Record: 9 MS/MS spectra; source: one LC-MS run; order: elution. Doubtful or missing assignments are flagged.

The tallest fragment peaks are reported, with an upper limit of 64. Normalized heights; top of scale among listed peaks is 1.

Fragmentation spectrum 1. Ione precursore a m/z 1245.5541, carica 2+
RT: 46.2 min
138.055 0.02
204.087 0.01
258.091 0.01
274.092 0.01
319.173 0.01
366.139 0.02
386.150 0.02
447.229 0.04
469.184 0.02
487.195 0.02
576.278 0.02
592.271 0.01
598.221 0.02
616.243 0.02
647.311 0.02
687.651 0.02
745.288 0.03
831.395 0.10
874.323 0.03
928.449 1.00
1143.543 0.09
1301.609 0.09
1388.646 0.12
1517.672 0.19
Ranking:
* QVPC(cam)QTEEESGTSQPPSAEGAGSR selected as M+1 (confidence 0.90)
Chemical formula: C98H157N31O43S | Protein match: PITH domain-containing protein (TGRH88_030650, A0A7J6K9V5) | Species: Toxoplasma gondii
Fragment annotation:
| m/z | ion |
|---|---|
| 258.091 | internal-PC(cam) |
| 319.173 | y_3 |
| 386.150 | internal-PC(cam)Q |
| 447.229 | y_5 |
| 487.195 | internal-PC(cam)QT |
| 576.278 | y_6 |
| 616.243 | internal-PC(cam)QTE |
| 647.311 | y_7 |
| 745.288 | internal-PC(cam)QTEE |
| 831.395 | y_9 |
| 928.449 | y_10 |
| 1143.543 | y_12 |
| 1301.609 | y_14 |
| 1388.646 | y_15 |
| 1517.672 | y_16 |

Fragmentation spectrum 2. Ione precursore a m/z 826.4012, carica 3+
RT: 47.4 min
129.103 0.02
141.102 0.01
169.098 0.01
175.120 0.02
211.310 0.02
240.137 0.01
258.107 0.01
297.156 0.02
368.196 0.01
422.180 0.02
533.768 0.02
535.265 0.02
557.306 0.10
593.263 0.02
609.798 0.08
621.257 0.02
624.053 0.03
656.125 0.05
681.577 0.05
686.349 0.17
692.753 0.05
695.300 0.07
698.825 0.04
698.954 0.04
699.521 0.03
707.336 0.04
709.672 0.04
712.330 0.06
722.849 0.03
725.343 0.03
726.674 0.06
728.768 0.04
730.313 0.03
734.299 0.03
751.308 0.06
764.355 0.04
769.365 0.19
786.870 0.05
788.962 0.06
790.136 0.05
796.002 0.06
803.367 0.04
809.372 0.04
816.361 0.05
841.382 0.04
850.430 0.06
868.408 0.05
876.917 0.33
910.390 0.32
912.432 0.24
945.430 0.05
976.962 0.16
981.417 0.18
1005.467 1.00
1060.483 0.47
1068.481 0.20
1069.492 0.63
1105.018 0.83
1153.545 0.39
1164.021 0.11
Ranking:
* AVPAQGEAPRPQSQNGSDEPGVER selected as M+1 (confidence 0.90)
Chemical formula: C101H162N34O39 | Protein match: hydroxymethylbilane synthase (BN1205_018675, V5BMA0) | Species: Toxoplasma gondii
Fragment annotation:
| m/z | ion |
|---|---|
| 141.102 | internal-PA-CO |
| 169.098 | internal-PA |
| 175.120 | y_1 |
| 258.107 | internal-GEA |
| 297.156 | internal-PAQ |
| 557.306 | y_5 |
| 686.349 | y_6 |
| 707.336 | b_8-NH3 |
| 769.365 | y_22+++ |
| 868.408 | y_16-NH3++ |
| 876.917 | y_16++ |
| 912.432 | y_17++ |
| 945.430 | y_9 |
| 976.962 | y_18++ |
| 1005.467 | y_19++ |
| 1069.492 | y_20++ |
| 1105.018 | y_21++ |
| 1153.545 | y_22++ |

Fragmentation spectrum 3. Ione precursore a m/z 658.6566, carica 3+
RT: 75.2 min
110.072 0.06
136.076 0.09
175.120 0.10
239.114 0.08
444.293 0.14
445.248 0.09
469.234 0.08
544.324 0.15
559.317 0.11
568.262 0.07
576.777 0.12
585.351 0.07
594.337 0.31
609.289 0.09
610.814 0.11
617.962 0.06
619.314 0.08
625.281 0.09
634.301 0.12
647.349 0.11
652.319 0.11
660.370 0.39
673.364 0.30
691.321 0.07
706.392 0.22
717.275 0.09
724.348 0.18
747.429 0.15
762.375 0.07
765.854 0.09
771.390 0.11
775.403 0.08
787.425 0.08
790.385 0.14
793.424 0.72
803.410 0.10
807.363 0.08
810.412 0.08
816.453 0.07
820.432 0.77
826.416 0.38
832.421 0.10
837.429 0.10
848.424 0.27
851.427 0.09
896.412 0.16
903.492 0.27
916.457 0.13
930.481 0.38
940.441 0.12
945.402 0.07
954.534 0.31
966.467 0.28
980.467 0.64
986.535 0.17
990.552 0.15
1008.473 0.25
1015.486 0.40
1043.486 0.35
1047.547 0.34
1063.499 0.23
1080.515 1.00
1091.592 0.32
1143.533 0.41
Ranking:
* NYHRPNNFHSFDVLGR selected as M+1 (confidence 0.99)
Chemical formula: C88H125N29O24
Fragment annotation:
| m/z | ion |
|---|---|
| 110.072 | imm H |
| 136.076 | imm Y |
| 175.120 | y_1 |
| 444.293 | y_4 |
| 559.317 | y_5 |
| 625.281 | b_10-H2O++ |
| 634.301 | b_10++ |
| 652.319 | precursor-H2O+++ |
| 706.392 | y_6 |
| 771.390 | y_13-NH3++ |
| 775.403 | y_7-H2O |
| 793.424 | y_7 |
| 848.424 | y_14++ |
| 896.412 | b_7 |
| 930.481 | y_8 |
| 1015.486 | a_8 |
| 1043.486 | b_8 |

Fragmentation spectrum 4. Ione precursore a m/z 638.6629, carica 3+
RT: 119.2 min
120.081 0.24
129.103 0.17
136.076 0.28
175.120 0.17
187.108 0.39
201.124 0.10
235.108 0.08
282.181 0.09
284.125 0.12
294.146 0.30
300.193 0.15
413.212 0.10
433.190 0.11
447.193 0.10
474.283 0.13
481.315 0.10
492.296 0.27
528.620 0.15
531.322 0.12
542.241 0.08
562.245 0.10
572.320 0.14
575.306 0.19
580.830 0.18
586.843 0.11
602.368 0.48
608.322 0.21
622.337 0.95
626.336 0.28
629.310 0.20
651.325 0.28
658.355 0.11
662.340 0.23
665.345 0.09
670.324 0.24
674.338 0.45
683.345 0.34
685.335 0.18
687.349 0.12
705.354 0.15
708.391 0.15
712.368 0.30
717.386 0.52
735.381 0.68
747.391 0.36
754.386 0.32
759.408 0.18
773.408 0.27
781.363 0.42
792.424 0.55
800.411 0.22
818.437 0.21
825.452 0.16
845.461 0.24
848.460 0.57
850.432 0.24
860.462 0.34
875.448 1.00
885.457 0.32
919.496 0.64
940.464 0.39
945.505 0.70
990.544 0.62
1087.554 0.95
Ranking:
* DVDPAISKFDIHDELAK selected as M+1 (confidence 0.99)
Chemical formula: C85H133N21O29 | Protein match: Arsenite-resistance protein 2 (BN1205_014150, A0A125YPX7) | Species: Toxoplasma gondii
Fragment annotation:
| m/z | ion |
|---|---|
| 120.081 | imm F |
| 129.103 | y_1-H2O |
| 187.108 | a_2 |
| 201.124 | y_2-NH3 |
| 282.181 | internal-PAI |
| 284.125 | internal-DPA |
| 528.620 | y_14+++ |
| 575.306 | y_5 |
| 608.322 | y_10++ |
| 708.391 | y_12++ |
| 712.368 | y_6 |
| 735.381 | y_13-NH3++ |
| 792.424 | y_14++ |
| 825.452 | y_7 |
| 940.464 | y_8 |
| 1087.554 | y_9 |

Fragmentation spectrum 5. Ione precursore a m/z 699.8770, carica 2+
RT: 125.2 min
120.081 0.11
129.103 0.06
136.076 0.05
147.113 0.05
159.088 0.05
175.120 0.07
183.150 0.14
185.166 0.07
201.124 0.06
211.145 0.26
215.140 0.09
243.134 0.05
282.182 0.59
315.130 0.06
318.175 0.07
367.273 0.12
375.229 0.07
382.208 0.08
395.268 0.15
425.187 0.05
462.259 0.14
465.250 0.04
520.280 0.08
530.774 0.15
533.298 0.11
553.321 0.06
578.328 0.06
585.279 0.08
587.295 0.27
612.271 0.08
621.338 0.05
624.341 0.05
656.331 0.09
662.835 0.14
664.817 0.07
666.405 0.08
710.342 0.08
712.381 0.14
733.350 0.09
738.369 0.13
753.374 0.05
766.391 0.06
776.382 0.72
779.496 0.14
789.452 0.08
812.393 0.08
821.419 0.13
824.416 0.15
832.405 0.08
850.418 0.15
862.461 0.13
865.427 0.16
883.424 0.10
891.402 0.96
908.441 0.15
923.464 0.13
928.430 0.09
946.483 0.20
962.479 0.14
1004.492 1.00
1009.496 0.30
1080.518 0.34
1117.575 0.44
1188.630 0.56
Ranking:
* (+26)-LAALLDGGEASVEK (confidence 0.80)
* none of these (confidence 0.20)
Fragment annotation:
| m/z | ion |
|---|---|
| 129.103 | y_1-H2O |
| 147.113 | y_1 |
| 183.150 | a_2 |
| 211.145 | b_2 |
| 282.182 | b_3 |
| 315.130 | internal-GGEA |
| 367.273 | a_4 |
| 375.229 | y_3 |
| 395.268 | b_4 |
| 462.259 | y_4 |
| 533.298 | y_5 |
| 776.382 | y_8 |
| 891.402 | y_9 |
| 1004.492 | y_10 |
| 1117.575 | y_11 |
| 1188.630 | y_12 |

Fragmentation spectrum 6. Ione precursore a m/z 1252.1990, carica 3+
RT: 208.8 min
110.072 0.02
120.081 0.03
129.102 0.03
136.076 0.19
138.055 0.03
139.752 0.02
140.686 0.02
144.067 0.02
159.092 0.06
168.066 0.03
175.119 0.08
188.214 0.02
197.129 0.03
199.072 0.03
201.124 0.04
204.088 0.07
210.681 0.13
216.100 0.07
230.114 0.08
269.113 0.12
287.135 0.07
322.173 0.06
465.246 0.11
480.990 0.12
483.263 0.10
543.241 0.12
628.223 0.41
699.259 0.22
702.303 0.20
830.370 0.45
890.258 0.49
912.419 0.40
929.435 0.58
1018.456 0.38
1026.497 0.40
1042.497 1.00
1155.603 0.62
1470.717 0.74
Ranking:
* SQAAGGETQVLIEWPDDANDASGGIAGDDADDDDLYS selected as M+1 (confidence 0.60)
* SQAAGGETQVLIEWPDDAN(deam)DASGGIAGDDADDDDLYS (confidence 0.30)
Fragment annotation for the first candidate:
| m/z | ion |
|---|---|
| 136.076 | imm Y |
| 159.092 | imm W |
| 199.072 | b_2-NH3 |
| 216.100 | b_2 |
| 230.114 | internal-TQ |
| 269.113 | y_2 |
| 287.135 | b_3 |
| 628.223 | internal-PDDAND |
| 702.303 | b_8 |
| 830.370 | b_9 |
| 912.419 | b_10-NH3 |
| 929.435 | b_10 |
| 1042.497 | b_11 |
| 1155.603 | b_12 |
| 1470.717 | b_14 |

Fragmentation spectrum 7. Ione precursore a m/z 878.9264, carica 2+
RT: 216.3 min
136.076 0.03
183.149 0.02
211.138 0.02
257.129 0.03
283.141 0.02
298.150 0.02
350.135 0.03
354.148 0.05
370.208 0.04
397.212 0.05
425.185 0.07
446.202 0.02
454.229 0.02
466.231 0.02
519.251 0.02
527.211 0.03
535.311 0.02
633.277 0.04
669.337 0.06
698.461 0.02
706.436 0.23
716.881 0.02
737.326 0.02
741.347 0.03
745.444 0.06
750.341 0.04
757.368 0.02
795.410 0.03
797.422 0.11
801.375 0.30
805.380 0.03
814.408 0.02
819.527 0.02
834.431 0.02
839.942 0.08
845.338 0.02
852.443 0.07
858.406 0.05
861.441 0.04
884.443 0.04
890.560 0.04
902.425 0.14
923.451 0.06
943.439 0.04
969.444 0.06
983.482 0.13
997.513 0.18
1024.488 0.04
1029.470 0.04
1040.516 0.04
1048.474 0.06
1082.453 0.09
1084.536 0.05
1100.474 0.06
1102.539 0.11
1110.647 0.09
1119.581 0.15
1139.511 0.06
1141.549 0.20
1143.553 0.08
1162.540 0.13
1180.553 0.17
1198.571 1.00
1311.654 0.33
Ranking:
* IGSGMIGGTMGYLC(cam)ALR (confidence 0.90)
Chemical formula: C74H125N21O22S3 | Mass error: -5.0 ppm | Protein match: L-lactate dehydrogenase (BN1205_023290, A0A0F7UY31) | Species: Toxoplasma gondii
Fragment annotation:
| m/z | ion |
|---|---|
| 136.076 | imm Y |
| 446.202 | b_5 |
| 741.347 | y_14-H2O++ |
| 795.410 | y_6 |
| 852.443 | y_7 |
| 983.482 | y_8 |
| 1084.536 | y_9 |
| 1141.549 | y_10 |
| 1180.553 | y_11-H2O |
| 1198.571 | y_11 |
| 1311.654 | y_12 |

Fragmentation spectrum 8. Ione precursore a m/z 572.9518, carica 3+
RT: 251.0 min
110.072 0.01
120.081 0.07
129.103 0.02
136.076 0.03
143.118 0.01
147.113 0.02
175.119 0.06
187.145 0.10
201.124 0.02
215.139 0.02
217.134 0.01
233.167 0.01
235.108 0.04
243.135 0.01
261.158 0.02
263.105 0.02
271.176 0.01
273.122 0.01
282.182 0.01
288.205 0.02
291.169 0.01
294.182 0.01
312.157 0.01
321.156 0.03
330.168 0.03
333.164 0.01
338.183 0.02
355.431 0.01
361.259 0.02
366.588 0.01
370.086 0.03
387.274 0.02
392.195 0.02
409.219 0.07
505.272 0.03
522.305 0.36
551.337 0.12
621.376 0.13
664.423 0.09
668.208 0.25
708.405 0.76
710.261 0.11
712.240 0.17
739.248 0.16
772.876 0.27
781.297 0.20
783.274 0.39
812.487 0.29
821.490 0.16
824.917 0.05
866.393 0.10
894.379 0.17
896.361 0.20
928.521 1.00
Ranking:
* GLGTDEDAIISVLAYR with an aluminium ion in place of three protons (+23.958 Da) (unlocalised) (confidence 0.90)
Protein match: Annexin A4 (ANXA4, P09525) | Species: Homo sapiens
Fragment annotation:
| m/z | ion |
|---|---|
| 136.076 | imm Y |
| 143.118 | a_2 |
| 175.119 | y_1 |
| 201.124 | internal-IS |
| 235.108 | internal-AY |
| 321.156 | y_2-NH3 |
| 338.183 | y_2 |
| 370.086 | internal-TD(al)E |
| 392.195 | y_3-NH3 |
| 409.219 | y_3 |
| 522.305 | y_4 |
| 621.376 | y_5 |
| 708.405 | y_6 |
| 712.240 | b_7 |
| 783.274 | b_8 |
| 821.490 | y_7 |
| 896.361 | b_9 |

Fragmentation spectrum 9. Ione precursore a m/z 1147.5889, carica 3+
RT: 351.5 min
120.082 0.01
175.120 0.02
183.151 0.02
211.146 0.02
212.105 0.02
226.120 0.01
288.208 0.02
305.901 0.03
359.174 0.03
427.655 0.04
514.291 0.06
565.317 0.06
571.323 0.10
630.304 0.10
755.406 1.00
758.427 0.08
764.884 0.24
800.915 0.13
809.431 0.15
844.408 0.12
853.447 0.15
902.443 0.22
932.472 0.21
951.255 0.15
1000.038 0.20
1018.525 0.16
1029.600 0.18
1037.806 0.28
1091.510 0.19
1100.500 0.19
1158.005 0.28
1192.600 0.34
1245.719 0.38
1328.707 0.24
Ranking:
* VTAVC(cam)TMGRDPVAVAAVELLEQNLM(ox)PSPGELR selected as M+1 (confidence 0.55)
* none of these (confidence 0.45)
Fragment annotation:
| m/z | ion |
|---|---|
| 175.120 | y_1 |
| 288.208 | y_2 |
| 571.323 | y_5 |
| 755.406 | y_7 |
| 764.884 | b_15++ |
| 902.443 | y_8 |
| 1018.525 | b_20-H2O++ |
| 1091.510 | b_10 |

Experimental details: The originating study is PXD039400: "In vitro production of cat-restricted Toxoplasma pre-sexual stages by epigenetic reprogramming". The study's record names Homo sapiens and Toxoplasma gondii RH. Sample details: strain: RH AP2XII-1 mAID / AP2XI-2 mAID; material: infected human foreskin fibroblast cells; genotype: AP2XII-1 and AP2XI-2 conditional double knockdown (auxin-inducible degron); treatment: indole-3-acetic acid (AP2 depletion); time: 48 h; medium: DMEM with 10% fetal bovine serum. enzyme=trypsin. Instrument: Q Exactive HF.